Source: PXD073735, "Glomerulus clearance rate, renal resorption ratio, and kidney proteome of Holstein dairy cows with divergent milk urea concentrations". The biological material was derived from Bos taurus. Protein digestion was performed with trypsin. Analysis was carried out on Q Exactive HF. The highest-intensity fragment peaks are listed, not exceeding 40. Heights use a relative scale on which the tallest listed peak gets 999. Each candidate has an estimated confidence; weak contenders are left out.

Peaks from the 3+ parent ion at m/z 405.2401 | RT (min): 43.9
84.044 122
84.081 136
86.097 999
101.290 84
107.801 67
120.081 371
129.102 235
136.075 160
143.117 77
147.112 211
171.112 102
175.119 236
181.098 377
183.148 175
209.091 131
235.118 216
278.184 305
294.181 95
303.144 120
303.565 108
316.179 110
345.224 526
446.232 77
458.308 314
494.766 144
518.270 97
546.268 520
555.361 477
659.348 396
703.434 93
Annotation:
- imm(E-H2O), 84.044
- imm(L/I), 86.097
- imm(Y), 136.075
- internal AV-CO, 143.117
- internal AV, 171.112
- y1, 175.119
- y5++, 278.184
- b2-NH3, 303.144
- y3, 345.224
- y4, 458.308
- a4, 518.270
- b4, 546.268
- y5, 555.361
- b5, 659.348
ID: YRPELPLAVR
How sure: 99%
Could also be: none
Modified residues: none
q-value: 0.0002
Source protein: ATP-binding cassette sub-family C member 6 (ABCC6, G5E626)
Protein's organism: Bos taurus
Measured neutral mass: 1212.698 Da
Order taken from the database: Y1-E4, A8-V9